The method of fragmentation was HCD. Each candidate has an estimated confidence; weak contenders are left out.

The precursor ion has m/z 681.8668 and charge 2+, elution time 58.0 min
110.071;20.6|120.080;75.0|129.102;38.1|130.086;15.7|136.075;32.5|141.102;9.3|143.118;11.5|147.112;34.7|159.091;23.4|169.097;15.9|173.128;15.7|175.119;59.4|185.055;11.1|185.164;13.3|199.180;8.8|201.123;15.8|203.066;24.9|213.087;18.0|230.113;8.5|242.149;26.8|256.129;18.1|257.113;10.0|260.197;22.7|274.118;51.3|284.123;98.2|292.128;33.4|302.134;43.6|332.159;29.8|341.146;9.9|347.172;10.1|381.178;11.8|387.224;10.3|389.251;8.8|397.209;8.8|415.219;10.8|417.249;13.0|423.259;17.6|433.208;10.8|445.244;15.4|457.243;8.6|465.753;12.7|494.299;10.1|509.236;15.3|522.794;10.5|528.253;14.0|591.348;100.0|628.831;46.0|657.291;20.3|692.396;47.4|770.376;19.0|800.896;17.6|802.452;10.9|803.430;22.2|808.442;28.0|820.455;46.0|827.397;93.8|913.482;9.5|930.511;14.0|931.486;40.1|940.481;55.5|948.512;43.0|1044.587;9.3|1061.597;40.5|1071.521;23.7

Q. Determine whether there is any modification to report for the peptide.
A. Yes, list deamidation on N1.

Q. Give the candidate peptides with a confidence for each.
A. N[Deamidated]SVLQQTPAYIK
Match probability: 99%

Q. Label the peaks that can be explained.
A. 129.102 y1-H2O+, 130.086 y1-NH3+, 136.075 Imm-Y, 141.102 int(PA-CO), 147.112 y1+, 169.097 int(PA), 185.055 b2-H2O+, 203.066 b2+, 230.113 int(QT), 242.149 int(LQ), 260.197 y2+, 284.123 b3-H2O+, 302.134 b3+, 332.159 int(PAY), 387.224 a4+, 397.209 b4-H2O+, 415.219 b4+, 423.259 y3+, 433.208 int(TPAY), 445.244 int(PAYI), 465.753 y8-H2O++, 494.299 y4+, 522.794 y9-NH3++, 591.348 y5+, 692.396 y6+, 803.430 y7-NH3+, 820.455 y7+, 930.511 y8-H2O+, 931.486 y8-NH3+, 948.512 y8+, 1061.597 y9+

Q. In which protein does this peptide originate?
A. T-cell surface glycoprotein CD8 beta chain (CD8B, P10966), residues 19 to 30; it is shared, with other genes numbering 1.